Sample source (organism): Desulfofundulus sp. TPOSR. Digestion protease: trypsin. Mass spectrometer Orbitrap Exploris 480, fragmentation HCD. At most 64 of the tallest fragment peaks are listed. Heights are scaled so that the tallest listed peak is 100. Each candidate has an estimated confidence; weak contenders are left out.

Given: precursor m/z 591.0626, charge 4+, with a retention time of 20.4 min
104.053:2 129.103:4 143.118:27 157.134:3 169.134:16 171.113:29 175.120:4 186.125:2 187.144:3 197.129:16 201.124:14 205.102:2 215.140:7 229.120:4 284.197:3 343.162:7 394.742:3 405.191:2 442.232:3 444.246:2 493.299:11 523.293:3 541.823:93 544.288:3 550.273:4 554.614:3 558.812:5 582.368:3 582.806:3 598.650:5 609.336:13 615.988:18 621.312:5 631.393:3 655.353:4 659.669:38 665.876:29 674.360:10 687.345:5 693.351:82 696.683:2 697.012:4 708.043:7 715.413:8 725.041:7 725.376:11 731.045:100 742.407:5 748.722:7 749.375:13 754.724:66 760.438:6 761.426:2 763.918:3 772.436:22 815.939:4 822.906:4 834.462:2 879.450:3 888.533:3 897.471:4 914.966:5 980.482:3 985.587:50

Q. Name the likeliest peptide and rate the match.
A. VALTMALSEDREQERELKSR
Certainty: confident
Lower-ranked matches: none

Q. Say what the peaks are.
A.
| m/z | ion |
|---|---|
| 104.053 | imm(M) |
| 143.118 | a2 |
| 171.113 | b2 |
| 175.120 | y1 |
| 187.144 | LT-CO internal |
| 201.124 | LS internal |
| 215.140 | LT internal |
| 284.197 | b3 |
| 394.742 | y6++ |
| 444.246 | y10+++ |
| 523.293 | y8++ |
| 554.614 | y13+++ |
| 615.988 | y15+++ |
| 659.669 | y16+++ |
| 693.351 | y17+++ |
| 731.045 | y18+++ |
| 754.724 | y19+++ |
| 822.906 | y13-NH3++ |
| 879.450 | y14-NH3++ |
| 914.966 | y15-NH3++ |
| 980.482 | y16-NH3++ |
Another precursor seems to contribute: VPPKEVLFPR, charge 2, m/z 591.36; its peaks: b2 197.129, y5 631.393, y6 760.438, y7 888.533, y8 985.587